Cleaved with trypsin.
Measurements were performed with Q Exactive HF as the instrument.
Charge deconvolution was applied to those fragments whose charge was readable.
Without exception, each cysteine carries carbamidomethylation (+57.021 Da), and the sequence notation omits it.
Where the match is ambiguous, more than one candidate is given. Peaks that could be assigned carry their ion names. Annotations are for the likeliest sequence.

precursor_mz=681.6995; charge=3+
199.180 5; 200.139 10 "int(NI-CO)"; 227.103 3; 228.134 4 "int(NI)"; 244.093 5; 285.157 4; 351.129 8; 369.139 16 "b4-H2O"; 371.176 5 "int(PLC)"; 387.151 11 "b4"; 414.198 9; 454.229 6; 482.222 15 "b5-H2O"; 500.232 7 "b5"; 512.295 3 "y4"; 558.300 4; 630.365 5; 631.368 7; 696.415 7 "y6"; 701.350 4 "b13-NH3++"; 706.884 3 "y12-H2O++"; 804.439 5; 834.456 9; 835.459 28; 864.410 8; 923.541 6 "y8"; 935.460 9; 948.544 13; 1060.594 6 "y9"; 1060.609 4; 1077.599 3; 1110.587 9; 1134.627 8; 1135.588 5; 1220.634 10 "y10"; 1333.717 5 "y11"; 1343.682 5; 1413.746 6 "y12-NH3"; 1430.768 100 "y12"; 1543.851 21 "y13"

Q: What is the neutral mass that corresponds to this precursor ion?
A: (m/z − 1.00728) × 3 = 2042.077 Da.

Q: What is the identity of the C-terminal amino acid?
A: It is arginine (R).

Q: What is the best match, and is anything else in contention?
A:
* [Gln->pyro-Glu]-QTSSLIPLCHNIALTHVR (confidence 0.99)

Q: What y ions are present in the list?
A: y4, y6, y8, y9, y10, y11, y12 and y13.

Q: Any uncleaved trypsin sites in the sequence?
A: Zero missed sites.

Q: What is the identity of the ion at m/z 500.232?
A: m/z: 500.232 | Ion: b5 | Description: the first 5 residues (QTSSL), charge 1+

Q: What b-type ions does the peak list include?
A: b4 and b5.